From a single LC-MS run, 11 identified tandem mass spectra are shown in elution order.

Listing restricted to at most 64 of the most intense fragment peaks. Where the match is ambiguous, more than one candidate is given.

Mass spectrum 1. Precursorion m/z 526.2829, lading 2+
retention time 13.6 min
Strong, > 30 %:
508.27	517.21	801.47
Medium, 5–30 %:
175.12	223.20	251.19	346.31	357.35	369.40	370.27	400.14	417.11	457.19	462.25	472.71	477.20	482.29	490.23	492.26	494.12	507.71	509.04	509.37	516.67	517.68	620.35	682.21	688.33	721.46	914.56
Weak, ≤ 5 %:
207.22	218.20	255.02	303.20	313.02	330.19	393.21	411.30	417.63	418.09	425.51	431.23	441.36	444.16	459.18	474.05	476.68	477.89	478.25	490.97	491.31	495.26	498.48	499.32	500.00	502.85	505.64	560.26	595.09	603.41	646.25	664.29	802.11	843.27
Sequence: HLLQEQQR
Certainty: confident
Fragment ions:
y1	175.12
y2	303.20
y3	431.23
y4	560.26
y5	688.33
y6	801.47
y7	914.56
b2	251.19
b4	492.26
b3-H2O	346.31
b5-H2O	603.41
a2	223.20
a6	721.46
precursor-H2O++	517.21

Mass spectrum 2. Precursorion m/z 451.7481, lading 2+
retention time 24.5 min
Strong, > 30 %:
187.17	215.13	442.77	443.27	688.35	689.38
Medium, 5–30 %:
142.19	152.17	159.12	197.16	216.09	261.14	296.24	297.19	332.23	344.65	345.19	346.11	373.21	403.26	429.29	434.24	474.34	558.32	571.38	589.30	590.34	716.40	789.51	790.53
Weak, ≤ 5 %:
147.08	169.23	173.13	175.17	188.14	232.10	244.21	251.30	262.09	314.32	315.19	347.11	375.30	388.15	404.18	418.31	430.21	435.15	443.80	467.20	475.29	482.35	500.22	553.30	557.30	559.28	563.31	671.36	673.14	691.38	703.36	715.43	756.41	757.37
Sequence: LTVDAAANK
Certainty: confident
Fragment ions:
y1	147.08
y2	261.14
y3	332.23
y4	403.26
y5	474.34
y6	589.30
y7	688.35
y8	789.51
b2	215.13
b3	314.32
b4	429.29
b5	500.22
b8	756.41
y3-NH3	315.19
y7-NH3	671.36
b2-H2O	197.16
b3-H2O	296.24
b5-H2O	482.35
b6-H2O	553.30
a2	187.17
precursor-H2O++	442.77
y4 13C	404.18
b4 13C	430.21
y5 13C	475.29
y6 13C	590.34
y7 13C	689.38
y8 13C	790.53

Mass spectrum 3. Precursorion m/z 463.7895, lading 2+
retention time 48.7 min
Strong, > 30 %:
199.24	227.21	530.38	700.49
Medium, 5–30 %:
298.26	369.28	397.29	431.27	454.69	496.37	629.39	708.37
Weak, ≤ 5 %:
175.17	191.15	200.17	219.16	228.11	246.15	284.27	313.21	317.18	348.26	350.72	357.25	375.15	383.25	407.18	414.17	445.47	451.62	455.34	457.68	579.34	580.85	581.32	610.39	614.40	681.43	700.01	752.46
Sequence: LIAVVNAAR
Certainty: confident
Fragment ions:
y1	175.17
y2	246.15
y3	317.18
y4	431.27
y5	530.38
y6	629.39
y7	700.49
b2	227.21
b3	298.26
b4	397.29
b5	496.37
b6	610.39
b7	681.43
b8	752.46
a2	199.24
a4	369.28

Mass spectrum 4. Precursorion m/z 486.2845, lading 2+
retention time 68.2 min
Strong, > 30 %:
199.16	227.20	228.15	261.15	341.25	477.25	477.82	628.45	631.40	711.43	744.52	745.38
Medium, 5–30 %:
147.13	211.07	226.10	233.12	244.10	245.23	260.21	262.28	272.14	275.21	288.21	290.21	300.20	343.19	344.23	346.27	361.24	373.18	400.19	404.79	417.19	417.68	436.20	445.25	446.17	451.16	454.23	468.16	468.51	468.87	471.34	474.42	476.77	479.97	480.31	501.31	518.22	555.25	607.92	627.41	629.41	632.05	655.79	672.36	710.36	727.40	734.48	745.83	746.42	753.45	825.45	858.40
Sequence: LLNWVAQK
Certainty: confident
Fragment ions:
y1	147.13
y2	275.21
y3	346.27
y4	445.25
y5	631.40
y6	745.38
y6++	373.18
b2	227.20
b3	341.25
b7	825.45
y6-H2O	727.40
a2	199.16
precursor-H2O++	477.25
y4 13C	446.17

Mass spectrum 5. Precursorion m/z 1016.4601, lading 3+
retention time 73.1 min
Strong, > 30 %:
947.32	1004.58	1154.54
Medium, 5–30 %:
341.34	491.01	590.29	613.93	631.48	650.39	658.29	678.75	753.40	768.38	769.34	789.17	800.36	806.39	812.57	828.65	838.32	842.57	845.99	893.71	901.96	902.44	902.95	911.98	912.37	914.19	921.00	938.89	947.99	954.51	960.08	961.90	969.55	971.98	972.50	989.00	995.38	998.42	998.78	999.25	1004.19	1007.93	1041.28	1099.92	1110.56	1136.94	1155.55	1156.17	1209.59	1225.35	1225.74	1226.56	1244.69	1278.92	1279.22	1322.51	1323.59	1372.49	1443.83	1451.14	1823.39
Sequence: AQLYTQHQYEVTAAAM[Oxidation]APSGC[Carbamidomethyl]YVATGDK
Certainty: probable
Fragment ions:
y6	590.29
y7	753.40
y11	1154.54
y12	1225.74
y13	1372.49
y14	1443.83
y18++	893.71
b7	842.57
b15++	838.32
b16++	911.98
b17++	947.32
b23++	1279.22
b27++	1451.14
b10-H2O	1244.69
y11 13C	1155.55

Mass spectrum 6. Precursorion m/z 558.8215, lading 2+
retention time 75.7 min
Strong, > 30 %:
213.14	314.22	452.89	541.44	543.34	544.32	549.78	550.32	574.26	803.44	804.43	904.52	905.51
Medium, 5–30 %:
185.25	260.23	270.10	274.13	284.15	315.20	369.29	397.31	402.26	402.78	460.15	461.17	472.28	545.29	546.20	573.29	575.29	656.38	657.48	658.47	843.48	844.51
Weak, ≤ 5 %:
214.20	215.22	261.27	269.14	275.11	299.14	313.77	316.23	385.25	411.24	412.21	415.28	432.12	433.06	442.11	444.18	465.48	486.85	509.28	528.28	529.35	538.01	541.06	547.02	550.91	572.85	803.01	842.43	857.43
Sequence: VITPQLNFGK
Certainty: probable
Fragment ions:
y7	803.44
y7++	402.26
y8	904.52
y8++	452.89
b2	213.14
b3	314.22
b4	411.24
a2	185.25
precursor-H2O++	549.78
y7 13C	804.43
y8 13C	905.51

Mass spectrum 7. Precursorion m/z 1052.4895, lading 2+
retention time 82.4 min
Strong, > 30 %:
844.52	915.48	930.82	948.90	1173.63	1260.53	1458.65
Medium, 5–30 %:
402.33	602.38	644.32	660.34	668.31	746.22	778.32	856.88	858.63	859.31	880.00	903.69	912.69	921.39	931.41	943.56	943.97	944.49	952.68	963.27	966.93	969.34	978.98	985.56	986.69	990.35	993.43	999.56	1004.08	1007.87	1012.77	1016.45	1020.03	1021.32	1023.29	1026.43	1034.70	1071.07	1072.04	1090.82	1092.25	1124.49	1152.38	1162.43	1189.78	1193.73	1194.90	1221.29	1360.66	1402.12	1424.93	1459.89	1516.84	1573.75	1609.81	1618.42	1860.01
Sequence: SSQVEGPFVEEAPSELQDR
Certainty: probable
Fragment ions:
y5	660.34
y7	844.52
y8	915.48
y10	1173.63
y13	1516.84
b4	402.33
b9	931.41
b11	1189.78
b12	1260.53
b7-NH3	668.31
y14 or b15	1573.75

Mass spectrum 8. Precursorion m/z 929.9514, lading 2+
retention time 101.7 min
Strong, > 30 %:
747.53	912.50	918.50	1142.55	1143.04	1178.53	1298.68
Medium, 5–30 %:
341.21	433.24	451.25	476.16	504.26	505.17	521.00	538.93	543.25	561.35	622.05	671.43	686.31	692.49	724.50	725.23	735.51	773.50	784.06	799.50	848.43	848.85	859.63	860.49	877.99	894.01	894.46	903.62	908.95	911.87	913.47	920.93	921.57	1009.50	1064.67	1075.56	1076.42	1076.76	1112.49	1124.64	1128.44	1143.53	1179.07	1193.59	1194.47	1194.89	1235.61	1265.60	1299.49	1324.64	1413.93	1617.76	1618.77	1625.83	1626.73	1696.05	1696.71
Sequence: KIGFDSFVDDLSSVDSK
Certainty: confident
Fragment ions:
y7	735.51
y10	1064.67
y12	1298.68
y15	1617.76
b5	561.35
b8	894.46
b9	1009.50
b10	1124.64
b12	1324.64
b15	1625.83
y11-H2O	1193.59
b5-H2O	543.25
precursor-H2O++	920.93
y11-H2O 13C	1194.47
y12 13C	1299.49
y15 13C	1618.77
b15 13C	1626.73

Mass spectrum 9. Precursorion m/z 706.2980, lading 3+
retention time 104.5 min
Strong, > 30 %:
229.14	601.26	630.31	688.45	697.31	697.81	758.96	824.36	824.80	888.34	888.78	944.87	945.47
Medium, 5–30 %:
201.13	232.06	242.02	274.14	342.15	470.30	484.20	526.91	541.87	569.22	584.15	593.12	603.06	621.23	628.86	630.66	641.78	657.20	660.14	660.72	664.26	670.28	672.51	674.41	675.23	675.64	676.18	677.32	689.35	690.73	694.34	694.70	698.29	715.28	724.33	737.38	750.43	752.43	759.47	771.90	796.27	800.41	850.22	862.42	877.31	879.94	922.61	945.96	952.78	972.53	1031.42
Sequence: DILQMSFDDGSHMAC[Carbamidomethyl]SFR
Certainty: confident
Fragment ions:
y4	569.22
y9++	526.91
y11++	641.78
y12++	715.28
y13++	758.96
y14++	824.36
y15++	888.34
y16++	944.87
y16+++	630.31
b2	229.14
b3	342.15
b4	470.30
b5	601.26
b6	688.45
b6-H2O	670.28
a2	201.13
y10++ or b5-NH3	584.15
b6 13C	689.35

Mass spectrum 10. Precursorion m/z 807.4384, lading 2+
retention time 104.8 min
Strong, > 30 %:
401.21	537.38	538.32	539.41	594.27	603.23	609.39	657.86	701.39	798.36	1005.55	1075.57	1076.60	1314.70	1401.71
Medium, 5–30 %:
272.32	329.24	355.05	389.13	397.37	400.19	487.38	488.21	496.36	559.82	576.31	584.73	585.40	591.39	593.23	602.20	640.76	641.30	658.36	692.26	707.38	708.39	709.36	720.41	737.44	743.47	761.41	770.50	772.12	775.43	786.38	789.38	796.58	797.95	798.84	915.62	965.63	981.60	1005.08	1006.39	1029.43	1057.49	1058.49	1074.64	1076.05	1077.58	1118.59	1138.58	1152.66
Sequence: VLSPVLPEAAEVFDK
Certainty: probable
Fragment ions:
y6	708.39
y9	1005.55
y10	1118.59
y10++	559.82
y12	1314.70
y12++	657.86
y13	1401.71
y13++	701.39
b4	397.37
b5	496.36
b6	609.39
y7-H2O	761.41
b6-H2O	591.39
a3	272.32
precursor-H2O++	798.36
y9 13C	1006.39

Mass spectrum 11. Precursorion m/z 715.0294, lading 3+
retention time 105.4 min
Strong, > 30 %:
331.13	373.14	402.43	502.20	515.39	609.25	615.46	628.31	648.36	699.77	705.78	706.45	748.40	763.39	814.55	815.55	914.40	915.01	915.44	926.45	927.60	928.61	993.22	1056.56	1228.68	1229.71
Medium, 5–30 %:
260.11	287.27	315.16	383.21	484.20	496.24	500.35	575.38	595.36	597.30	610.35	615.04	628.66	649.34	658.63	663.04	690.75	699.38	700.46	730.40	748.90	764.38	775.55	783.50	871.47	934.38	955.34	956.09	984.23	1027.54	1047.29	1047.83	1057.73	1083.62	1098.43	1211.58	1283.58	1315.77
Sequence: SAGVPHPVPFDLYDPFGLSK
Certainty: probable
Fragment ions:
y6	648.36
y7	763.39
y8	926.45
y12++	699.77
y16++	915.44
y18++	993.22
b4	315.16
b8++	373.14
b12++	609.25
b14++	748.40
y18-H2O++	984.23
b7-H2O	628.31
b13++ or y12-H2O++	690.75
b18++ or y17-H2O++	955.34
y6 13C	649.34
y7 13C	764.38

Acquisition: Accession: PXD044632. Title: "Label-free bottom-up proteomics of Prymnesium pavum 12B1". Species sampled: Prymnesium parvum. Sample conditions: strain: 12B1; material: lyophilized cell pellet; extract: tryptic peptides (urea/SDS lysate). Proteins were subjected to digestion with trypsin. Instrument used: Orbitrap Fusion. Fragmentation used: CID. Low-resolution MS/MS; allow 0.5 m/z on fragment masses.